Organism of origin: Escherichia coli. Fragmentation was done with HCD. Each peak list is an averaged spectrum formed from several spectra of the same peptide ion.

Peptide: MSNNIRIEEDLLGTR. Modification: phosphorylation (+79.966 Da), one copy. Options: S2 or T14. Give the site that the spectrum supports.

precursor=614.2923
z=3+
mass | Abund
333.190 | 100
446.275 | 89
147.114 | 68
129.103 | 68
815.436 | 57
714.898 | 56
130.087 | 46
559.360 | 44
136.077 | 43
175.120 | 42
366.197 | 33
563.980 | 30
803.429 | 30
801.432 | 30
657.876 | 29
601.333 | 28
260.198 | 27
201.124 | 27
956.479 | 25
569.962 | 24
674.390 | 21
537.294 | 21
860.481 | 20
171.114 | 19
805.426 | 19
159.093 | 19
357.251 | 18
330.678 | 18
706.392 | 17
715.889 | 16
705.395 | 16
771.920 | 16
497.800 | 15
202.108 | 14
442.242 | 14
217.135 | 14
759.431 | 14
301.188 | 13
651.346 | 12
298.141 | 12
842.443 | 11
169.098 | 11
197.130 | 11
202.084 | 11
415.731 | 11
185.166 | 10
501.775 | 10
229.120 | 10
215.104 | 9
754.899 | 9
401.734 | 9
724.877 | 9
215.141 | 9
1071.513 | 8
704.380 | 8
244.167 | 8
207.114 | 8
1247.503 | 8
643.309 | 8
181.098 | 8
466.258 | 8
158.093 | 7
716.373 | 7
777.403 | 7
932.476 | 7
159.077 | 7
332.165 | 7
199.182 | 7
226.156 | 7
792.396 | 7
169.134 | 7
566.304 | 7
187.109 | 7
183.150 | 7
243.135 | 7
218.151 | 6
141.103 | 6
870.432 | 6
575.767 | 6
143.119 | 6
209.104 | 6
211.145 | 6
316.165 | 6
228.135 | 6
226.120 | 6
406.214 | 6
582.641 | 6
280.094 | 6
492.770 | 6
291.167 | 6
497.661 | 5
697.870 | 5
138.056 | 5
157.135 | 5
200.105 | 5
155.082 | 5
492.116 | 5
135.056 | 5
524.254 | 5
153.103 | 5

Localized to S2: MS(ph)NNIRIEEDLLGTR. Supporting ion data: y3 at 333.190, y4 at 446.275 and y12 2+ at 714.898. Fit: S2, not T14.

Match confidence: 0.99
Marked peaks: 333.190 y3; 446.275 y4; 714.898 y12 2+; 559.360 y5; 175.120 y1; 803.429 y7; 657.876 y11 2+; 601.333 y10 2+; 674.390 y6; 771.920 y13 2+; 158.093 y1-NH3; 932.476 y8; 316.165 y3-NH3; 406.214 b7-H3PO4 2+